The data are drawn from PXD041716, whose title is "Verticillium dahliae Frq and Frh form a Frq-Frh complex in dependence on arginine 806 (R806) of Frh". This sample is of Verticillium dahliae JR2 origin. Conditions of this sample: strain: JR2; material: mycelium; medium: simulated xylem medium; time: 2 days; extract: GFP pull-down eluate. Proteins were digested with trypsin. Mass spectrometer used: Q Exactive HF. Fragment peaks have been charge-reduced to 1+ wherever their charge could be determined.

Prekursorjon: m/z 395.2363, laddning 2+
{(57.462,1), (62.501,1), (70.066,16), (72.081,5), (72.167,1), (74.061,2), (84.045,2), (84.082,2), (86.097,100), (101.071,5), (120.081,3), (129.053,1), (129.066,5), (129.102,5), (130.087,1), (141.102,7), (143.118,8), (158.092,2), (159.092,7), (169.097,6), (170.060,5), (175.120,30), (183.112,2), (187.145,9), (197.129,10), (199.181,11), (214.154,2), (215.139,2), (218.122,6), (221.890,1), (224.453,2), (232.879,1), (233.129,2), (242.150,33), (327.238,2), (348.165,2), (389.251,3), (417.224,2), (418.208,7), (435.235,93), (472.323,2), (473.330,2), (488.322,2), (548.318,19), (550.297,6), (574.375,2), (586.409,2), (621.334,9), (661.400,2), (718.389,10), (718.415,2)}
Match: AGLIPYR
Conf.: almost certain, 99%
Calculated mass: 788.4545 Da
Precursor mass error: +4.5 ppm
Bond coverage: 4 of 6
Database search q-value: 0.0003
Protein: dihydroxy-acid dehydratase (BJF96_g9624, A0A2J8EUI6)
Precursor neutral mass: 788.458 Da
Labelled peaks:
70.066  imm(P)
86.097  imm(L/I)
101.071  a2
129.066  b2
158.092  y1-NH3
175.120  y1
214.154  a3
242.150  b3
417.224  y3-H2O
418.208  y3-NH3
435.235  y3
548.318  y4
661.400  y5